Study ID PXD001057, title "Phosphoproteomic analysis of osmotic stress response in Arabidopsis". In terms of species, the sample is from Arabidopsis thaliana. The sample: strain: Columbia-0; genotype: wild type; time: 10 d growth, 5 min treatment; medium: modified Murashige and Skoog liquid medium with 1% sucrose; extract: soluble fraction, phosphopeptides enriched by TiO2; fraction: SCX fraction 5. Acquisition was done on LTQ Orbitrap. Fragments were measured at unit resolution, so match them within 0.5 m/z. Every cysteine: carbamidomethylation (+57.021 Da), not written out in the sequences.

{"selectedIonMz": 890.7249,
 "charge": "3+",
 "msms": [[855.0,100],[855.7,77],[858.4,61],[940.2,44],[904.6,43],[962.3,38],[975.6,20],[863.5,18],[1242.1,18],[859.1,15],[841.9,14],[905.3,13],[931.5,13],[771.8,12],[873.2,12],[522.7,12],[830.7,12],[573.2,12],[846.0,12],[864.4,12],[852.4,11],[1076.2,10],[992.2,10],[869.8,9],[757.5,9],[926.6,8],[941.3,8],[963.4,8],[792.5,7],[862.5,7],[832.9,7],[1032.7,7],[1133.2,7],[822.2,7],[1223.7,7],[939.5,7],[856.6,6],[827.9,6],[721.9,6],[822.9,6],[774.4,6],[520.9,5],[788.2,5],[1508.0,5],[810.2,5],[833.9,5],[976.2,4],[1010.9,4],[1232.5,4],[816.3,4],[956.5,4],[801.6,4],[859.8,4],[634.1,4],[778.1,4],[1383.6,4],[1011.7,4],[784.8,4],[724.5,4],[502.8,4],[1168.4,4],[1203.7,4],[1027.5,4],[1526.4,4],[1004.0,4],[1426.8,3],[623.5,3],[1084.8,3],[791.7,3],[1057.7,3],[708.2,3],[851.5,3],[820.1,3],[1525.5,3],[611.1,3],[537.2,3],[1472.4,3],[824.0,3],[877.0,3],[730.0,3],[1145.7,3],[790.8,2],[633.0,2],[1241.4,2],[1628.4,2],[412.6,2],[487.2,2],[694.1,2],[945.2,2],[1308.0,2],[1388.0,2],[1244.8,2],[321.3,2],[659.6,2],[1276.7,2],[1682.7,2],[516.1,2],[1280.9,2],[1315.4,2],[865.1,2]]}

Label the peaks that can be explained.
855.0: y18^2
855.7: y19-H3PO4^2
858.4: precursor-H3PO4^3
940.2: y20^2
904.6: y19^2
962.3: b9
975.6: y21^2
771.8: y17^2
522.7: y12^2
573.2: y13^2
846.0: y18-H2O^2
1133.2: y24^2
1010.9: y22^2
1526.4: b14
623.5: y14^2

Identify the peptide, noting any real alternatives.
[Acetyl]-M[Oxidation]ESDEAAAVS[Phospho]PQATTPSGGTGASGPKK
Match confidence: 95%

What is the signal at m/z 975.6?
m/z 975.6 is labelled y21^2, which refers to the last 21 residues (AAVSPQATTPSGGTGASGPKK), charge 2+.

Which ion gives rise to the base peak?
That's y18^2 at m/z 855.0, in other words the last 18 residues (SPQATTPSGGTGASGPKK), charge 2+.